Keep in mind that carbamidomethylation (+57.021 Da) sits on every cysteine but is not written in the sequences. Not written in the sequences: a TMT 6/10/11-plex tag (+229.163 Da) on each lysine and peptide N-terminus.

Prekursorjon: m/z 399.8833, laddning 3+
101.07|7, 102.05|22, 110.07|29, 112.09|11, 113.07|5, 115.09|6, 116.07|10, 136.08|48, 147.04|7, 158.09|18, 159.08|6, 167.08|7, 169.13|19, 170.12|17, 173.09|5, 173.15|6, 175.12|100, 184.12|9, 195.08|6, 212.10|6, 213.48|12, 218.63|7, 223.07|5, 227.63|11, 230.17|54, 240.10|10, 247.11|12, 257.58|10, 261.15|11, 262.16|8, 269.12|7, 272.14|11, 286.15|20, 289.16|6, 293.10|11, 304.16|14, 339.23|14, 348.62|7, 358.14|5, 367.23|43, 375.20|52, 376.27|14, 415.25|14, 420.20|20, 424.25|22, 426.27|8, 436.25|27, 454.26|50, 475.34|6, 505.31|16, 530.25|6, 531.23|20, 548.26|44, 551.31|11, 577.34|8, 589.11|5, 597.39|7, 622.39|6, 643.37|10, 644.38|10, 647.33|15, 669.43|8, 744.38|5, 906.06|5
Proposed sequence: HSPVQMNR
Confidence: 99%
Modifications: only the fixed ones; Precursor mass error: -0.5 ppm; Intensity explained: 52%; Measured neutral mass: 1196.628 Da; Order not shown by the fragments: none
Peaks accounted for: 175.12 (y1); 289.16 (y2); 420.20 (y3); 548.26 (y4); 647.33 (y5); 744.38 (y6); 367.23 (b1); 184.12 (b1 2+); 454.26 (b2); 227.63 (b2 2+); 551.31 (b3); 158.09 (y1-NH3); 272.14 (y2-NH3); 530.25 (y4-H2O); 531.23 (y4-NH3); 436.25 (b2-H2O); 218.63 (b2-H2O 2+); 339.23 (a1); 426.27 (a2); 101.07 (immonium Q); 110.07 (immonium H); 112.09 (immonium R-NH3); 230.17 (intact tag)

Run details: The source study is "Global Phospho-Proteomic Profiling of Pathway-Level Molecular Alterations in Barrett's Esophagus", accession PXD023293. The sample under study is from Homo sapiens. Experimental condition: material: esophageal biopsy; multiplexed: Barrett's esophagus, paired adjacent normal and non-Barrett's control biopsies. The sample was digested using trypsin. Mass spectrometer used: Q Exactive HF-X. Processing: isotope clusters collapsed and converted to charge 1; other peaks left as measured.